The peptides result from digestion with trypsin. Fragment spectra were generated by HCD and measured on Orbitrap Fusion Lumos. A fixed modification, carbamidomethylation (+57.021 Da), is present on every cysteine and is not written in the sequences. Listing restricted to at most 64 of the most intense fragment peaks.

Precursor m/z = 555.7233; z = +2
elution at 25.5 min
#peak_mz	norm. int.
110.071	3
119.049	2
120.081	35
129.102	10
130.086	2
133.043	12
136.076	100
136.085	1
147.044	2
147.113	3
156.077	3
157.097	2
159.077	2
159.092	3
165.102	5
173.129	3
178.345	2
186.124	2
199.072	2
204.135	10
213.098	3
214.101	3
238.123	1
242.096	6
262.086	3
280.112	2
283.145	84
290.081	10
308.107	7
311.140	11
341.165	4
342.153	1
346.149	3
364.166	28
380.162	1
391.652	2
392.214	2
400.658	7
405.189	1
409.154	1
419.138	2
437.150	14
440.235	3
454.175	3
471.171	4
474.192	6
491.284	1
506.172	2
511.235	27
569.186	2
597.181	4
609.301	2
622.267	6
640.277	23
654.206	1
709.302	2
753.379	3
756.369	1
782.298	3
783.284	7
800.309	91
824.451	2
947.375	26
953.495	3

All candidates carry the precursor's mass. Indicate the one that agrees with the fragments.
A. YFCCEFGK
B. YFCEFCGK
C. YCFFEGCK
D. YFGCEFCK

The answer is B, YFCEFCGK. The counts of b and y ions that match are 9 for A, 11 for B, 6 for C and 6 for D.

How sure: confident
Peaks accounted for:
120.081 imm F
129.102 y1-H2O
130.086 y1-NH3
133.043 imm C(cam)
136.076 imm Y
147.113 y1
186.124 y2-H2O
204.135 y2
262.086 int. CE-CO
280.112 int. FC-CO
283.145 a2
290.081 int. CE
308.107 int. FC
311.140 b2
364.166 y3
391.652 y6-H2O^2
400.658 y6^2
419.138 int. FCE-H2O
437.150 int. FCE
471.171 b3
474.192 y7^2
511.235 y4
597.181 int. CEFC
622.267 y5-H2O
640.277 y5
782.298 y6-H2O
783.284 y6-NH3
800.309 y6
947.375 y7